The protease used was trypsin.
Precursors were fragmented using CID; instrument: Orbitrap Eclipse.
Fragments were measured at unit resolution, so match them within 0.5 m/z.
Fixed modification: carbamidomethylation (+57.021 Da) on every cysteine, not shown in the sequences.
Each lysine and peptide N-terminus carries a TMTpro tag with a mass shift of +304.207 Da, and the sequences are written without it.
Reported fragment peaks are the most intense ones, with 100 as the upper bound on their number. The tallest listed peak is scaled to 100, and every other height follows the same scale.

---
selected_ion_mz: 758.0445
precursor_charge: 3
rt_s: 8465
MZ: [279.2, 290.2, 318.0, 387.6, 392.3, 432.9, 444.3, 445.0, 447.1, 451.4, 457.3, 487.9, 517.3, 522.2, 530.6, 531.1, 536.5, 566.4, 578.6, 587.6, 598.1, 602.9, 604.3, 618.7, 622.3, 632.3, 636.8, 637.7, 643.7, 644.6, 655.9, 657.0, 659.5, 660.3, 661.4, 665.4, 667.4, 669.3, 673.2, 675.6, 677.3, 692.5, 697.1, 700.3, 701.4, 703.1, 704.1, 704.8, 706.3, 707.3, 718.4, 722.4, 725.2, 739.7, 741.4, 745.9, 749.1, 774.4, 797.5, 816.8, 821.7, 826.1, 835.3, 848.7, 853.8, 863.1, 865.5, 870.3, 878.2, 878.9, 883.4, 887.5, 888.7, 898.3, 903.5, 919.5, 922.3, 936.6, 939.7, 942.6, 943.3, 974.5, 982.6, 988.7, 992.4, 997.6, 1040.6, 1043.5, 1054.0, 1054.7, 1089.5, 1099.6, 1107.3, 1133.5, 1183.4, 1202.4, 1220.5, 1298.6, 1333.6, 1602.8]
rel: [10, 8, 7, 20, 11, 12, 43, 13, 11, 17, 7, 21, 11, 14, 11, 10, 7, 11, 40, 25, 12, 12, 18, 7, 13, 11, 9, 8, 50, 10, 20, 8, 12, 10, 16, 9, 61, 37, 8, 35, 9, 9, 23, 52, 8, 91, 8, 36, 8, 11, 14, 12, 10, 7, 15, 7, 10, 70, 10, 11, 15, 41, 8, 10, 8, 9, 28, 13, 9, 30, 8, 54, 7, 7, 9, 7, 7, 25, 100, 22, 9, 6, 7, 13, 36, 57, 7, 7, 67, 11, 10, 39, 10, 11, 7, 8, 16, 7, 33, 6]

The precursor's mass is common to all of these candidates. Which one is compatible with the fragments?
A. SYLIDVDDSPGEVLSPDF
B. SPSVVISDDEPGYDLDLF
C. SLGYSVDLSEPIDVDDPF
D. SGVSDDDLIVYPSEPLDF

B, sequence SPSVVISDDEPGYDLDLF. Matched b and y fragment ions: 4 for A, 12 for B, 4 for C and 3 for D.

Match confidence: 99%
Fragment ions:
ion	m/z
y8 or b15 2+	939.7
b5	774.4
b17 2+	1054.0
b10 2+	667.4
b16 2+	997.6
b6	887.5
b6 2+	444.3
b13 2+	826.1
b4	675.6
b10	1333.6
y5-H2O	604.3
y5	622.3
b16-H2O 2+	988.7
b9 2+	602.9
b1	392.3
b8	1089.5
y2	279.2
y10	1183.4
b6 isotope	888.7
y11	1298.6
b7	974.5